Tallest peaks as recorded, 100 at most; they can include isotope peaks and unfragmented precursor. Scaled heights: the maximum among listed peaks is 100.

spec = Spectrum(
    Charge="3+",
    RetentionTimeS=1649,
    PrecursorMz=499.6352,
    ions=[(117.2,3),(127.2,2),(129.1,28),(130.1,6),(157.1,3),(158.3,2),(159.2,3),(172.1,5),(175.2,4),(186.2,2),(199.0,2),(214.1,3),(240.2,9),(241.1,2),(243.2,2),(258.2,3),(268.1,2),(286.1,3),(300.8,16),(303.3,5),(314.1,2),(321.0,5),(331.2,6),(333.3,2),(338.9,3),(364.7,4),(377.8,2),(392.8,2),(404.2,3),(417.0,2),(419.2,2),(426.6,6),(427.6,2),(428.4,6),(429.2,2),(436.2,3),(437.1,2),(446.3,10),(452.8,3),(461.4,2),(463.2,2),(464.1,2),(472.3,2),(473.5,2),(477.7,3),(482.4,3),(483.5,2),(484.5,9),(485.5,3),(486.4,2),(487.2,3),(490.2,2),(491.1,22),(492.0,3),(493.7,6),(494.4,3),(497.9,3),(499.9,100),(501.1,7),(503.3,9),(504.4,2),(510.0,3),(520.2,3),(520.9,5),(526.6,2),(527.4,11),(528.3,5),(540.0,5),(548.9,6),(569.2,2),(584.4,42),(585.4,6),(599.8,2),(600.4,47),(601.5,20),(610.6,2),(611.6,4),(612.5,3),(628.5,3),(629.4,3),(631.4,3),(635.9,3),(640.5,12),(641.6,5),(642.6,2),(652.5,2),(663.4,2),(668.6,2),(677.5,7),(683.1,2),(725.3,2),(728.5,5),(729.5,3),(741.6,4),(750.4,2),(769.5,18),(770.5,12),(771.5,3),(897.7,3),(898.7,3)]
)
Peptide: RAVTVLEKPGLASR
Confidence: confident, 99%
Chemical formula: C65H117N21O19
Calculated mass: 1495.8835 Da
Mass error: +0.2 ppm
Share of listed intensity explained: 36%
Neutral mass: 1495.884 Da
Order not fixed by the main ion series: R1-T4, A12-S13
Annotation: 129.1 = a1; 175.2 = y1; 300.8 = y6^2; 321.0 = b6^2; 333.3 = y3; 428.4 = b4; 429.2 = b4 M+1; 446.3 = y4; 493.7 = prec-H2O^3; 503.3 = y5; 504.4 = y5 M+1; 527.4 = b5; 600.4 = y6; 601.5 = y6 M+1; 640.5 = b6; 641.6 = b6 M+1; 728.5 = y7; 729.5 = y7 M+1; 769.5 = b7; 770.5 = b7 M+1; 897.7 = b8

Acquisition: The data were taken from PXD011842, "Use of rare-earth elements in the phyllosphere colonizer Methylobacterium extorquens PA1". Organism: Methylorubrum extorquens PA1. The proteins were cleaved with trypsin. The spectra come from Orbitrap Fusion, and fragmentation was by HCD. MS2 resolution: low (0.5 m/z tolerance).